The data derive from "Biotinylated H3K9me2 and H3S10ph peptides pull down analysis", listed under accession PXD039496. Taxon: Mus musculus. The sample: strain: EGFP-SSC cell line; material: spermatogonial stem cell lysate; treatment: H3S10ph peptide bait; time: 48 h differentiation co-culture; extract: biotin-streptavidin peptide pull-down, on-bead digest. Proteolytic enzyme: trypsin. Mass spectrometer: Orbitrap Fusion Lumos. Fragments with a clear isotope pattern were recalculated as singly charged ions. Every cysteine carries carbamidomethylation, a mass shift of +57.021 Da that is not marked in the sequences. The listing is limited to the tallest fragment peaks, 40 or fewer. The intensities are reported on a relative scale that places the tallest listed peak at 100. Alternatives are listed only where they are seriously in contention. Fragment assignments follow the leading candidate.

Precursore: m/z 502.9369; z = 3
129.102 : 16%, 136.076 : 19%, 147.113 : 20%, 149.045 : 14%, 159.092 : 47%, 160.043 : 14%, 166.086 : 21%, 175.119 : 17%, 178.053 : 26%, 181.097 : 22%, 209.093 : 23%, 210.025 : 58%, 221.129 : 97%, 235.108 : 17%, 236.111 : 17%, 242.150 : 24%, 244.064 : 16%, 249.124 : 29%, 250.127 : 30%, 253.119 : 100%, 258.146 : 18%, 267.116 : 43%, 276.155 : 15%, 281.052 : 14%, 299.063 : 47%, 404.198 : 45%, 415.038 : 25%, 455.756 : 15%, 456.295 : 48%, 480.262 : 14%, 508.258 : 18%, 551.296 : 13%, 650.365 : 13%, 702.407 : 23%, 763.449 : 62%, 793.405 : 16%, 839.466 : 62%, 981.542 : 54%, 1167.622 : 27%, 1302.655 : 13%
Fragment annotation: [(839.466, "y7"), (981.542, "y9"), (159.092, "immonium W"), (1167.622, "y10"), (209.093, "b2-H2O"), (702.407, "y6"), (147.113, "y1"), (508.258, "b4-H2O"), (258.146, "y2-H2O"), (129.102, "y1-H2O"), (276.155, "y2"), (455.756, "y8++")]
Candidate peptides:
- EPLWAAHEVVVEK (0.99)
Modified residues: none
Elemental formula: C70H107N17O20
Calculated monoisotopic mass: 1505.7878 Da
Mass error: +0.7 ppm
Share of listed intensity explained: 28%
Cleavages seen: 7 of 12
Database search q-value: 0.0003
Source protein: Bromodomain adjacent to zinc finger domain protein 2A (Baz2a, Q91YE5)
Location: 1590-1602
Species: Mus musculus
Observed mass: 1505.789 Da
Order taken from the database: E1-L3, E8-V11